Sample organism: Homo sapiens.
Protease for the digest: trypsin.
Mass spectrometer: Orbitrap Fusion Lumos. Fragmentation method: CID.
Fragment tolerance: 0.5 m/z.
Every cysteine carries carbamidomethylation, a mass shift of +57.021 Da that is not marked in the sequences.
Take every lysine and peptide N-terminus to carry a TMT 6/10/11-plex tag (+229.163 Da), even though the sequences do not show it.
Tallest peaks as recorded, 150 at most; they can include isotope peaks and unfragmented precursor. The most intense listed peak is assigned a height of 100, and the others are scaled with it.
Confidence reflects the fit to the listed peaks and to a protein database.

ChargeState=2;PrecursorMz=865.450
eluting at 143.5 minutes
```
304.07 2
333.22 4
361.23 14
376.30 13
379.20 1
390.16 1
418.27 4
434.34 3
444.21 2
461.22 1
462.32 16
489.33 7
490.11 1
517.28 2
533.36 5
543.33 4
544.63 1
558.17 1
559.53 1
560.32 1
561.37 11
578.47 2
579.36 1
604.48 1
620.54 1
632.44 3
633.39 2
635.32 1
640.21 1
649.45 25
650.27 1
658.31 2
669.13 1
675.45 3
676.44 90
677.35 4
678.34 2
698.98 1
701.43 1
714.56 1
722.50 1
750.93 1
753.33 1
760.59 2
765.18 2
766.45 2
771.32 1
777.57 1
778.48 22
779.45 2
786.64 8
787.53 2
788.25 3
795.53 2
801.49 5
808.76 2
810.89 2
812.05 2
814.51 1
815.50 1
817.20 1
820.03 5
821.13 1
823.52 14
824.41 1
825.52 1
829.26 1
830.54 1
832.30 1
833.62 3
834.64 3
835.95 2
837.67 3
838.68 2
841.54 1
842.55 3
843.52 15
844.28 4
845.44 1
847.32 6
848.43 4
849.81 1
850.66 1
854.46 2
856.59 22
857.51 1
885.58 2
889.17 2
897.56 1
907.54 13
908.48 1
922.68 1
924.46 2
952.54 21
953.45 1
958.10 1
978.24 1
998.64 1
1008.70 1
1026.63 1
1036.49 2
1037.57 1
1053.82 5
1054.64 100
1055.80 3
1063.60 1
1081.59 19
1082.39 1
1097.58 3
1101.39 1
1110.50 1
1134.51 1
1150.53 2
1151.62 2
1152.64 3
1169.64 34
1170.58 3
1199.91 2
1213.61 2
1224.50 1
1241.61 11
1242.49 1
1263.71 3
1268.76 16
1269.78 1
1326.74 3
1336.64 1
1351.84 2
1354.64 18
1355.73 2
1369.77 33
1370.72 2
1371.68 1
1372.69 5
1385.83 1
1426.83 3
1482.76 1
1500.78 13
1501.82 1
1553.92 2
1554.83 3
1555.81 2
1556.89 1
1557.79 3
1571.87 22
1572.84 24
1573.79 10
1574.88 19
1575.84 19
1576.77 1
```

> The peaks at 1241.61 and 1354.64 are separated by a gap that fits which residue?
The gap amounts to 113.03; the matching residue is leucine or isoleucine (L/I) at residue mass 113.08.

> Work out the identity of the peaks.
333.22: a1, 361.23: b1, 376.30: y1, 434.34: a2, 462.32: b2, 489.33: y2, 533.36: a3, 543.33: b3-18, 561.37: b3, 632.44: y3-17, 649.45: y3, 650.27: y3 13C, 676.44: b4, 677.35: b4 13C, 778.48: y4, 779.45: y4 13C, 823.52: b5, 824.41: b5 13C, 856.59: precursor-18^2, 907.54: y5, 908.48: y5 13C, 952.54: b6, 953.45: b6 13C, 1054.64: y6, 1055.80: y6 13C, 1081.59: b7, 1082.39: b7 13C, 1152.64: y7-17, 1169.64: y7, 1170.58: y7 13C, 1241.61: b8, 1242.49: b8 13C, 1268.76: y8, 1269.78: y8 13C, 1326.74: a9, 1351.84: y9-18, 1354.64: b9, 1355.73: b9 13C, 1369.77: y9, 1370.72: y9 13C

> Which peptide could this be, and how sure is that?
MTVDFEECLK
Probability correct: 0.99
Not ruled out: none

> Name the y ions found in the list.
y1, y2, y3, y4, y5, y6, y7, y8 and y9.